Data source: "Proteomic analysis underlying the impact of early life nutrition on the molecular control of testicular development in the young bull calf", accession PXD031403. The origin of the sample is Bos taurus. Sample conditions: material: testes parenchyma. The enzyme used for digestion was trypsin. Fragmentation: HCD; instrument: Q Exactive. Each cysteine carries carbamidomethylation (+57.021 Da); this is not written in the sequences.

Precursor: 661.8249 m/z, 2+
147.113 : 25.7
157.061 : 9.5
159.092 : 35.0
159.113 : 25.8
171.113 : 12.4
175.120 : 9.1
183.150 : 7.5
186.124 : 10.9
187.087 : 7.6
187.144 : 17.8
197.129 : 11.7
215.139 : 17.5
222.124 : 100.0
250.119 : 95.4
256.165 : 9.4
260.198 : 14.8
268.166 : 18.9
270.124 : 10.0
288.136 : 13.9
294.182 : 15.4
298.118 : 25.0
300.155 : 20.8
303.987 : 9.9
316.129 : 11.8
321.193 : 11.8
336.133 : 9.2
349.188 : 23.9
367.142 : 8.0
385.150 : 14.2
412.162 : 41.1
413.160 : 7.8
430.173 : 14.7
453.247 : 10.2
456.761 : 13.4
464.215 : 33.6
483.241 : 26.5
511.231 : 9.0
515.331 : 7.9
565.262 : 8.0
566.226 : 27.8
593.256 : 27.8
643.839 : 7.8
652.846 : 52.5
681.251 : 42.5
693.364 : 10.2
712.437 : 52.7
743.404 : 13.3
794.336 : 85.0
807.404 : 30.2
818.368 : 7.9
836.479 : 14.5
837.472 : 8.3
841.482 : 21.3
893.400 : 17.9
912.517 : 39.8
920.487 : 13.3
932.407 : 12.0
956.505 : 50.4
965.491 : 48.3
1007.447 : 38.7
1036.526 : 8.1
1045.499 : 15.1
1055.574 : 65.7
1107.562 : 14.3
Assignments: [(147.113, "y_1"), (159.092, "W immonium"), (385.150, "b_3-H2O"), (693.364, "y_6"), (743.404, "y_7-CH4SO"), (807.404, "y_7"), (920.487, "y_8")]
Suggested sequence: ESWINSLQM[Oxidation]AK
How sure: probable, 85%
Elemental formula: C57H91N15O19S
Monoisotopic mass: 1321.6336 Da
Backbone bonds with an ion: 4 of 10
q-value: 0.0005
From protein: Rho guanine nucleotide exchange factor 10 (ARHGEF10, E1BH05)
Protein positions: 846-856
Organism: Bos taurus
Order taken from the database: E1-W3, S6-A10